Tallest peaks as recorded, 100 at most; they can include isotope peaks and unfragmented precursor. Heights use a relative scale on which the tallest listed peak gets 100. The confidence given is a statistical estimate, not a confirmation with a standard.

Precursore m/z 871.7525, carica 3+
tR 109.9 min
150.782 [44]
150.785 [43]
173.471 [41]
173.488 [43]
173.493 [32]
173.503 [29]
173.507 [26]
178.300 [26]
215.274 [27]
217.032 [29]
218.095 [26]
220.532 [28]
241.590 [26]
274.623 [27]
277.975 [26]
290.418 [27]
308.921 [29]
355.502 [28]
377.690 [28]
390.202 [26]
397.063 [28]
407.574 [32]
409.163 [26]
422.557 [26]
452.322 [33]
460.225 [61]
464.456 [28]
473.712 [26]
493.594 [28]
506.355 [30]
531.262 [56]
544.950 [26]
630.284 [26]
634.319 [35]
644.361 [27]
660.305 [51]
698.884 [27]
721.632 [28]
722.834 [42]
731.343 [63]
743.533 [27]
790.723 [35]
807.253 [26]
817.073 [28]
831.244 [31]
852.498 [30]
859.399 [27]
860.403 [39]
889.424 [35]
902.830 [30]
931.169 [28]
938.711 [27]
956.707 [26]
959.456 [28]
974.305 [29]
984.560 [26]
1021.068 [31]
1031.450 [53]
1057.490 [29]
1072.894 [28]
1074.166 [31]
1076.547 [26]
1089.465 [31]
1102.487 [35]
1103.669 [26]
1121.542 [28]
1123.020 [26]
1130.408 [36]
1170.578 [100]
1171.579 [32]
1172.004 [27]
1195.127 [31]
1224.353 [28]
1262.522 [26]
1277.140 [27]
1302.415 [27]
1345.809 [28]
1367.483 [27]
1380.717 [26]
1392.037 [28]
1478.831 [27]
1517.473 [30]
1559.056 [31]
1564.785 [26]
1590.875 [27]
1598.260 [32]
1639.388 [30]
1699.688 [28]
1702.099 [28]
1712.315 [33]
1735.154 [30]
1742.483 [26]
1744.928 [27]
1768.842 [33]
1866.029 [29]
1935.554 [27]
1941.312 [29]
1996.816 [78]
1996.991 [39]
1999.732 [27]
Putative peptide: DSGLFTHVAELPIMAGDGAAEAGGGGGR (90%)
PTMs: none | Formula: C110H173N33O39S | Calculated mass: 2612.2289 Da | Precursor mass error: +2.6 ppm | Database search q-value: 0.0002 | Protein's organism: Chlamydomonas reinhardtii | Measured neutral mass: 2612.236 Da | Residues the ladder does not order: D1-E10, G16-D17, G18-A19, G23-R28
Peak assignments: 460.23 y6, 531.26 y7, 660.31 y8, 731.34 y9, 859.40 y11, 1031.45 y13, 1102.49 y14, 1057.49 b10, 1170.58 b11, 634.32 b12++, 1380.72 b13, 1564.79 b15-H2O, 1171.58 b11 13C

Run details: The sample was sourced from Chlamydomonas reinhardtii. The sample: material: soluble secretome of mating gametes; extract: SDS-PAGE gel slice, tryptic digest. For digestion, trypsin was used. Spectra from Orbitrap Fusion.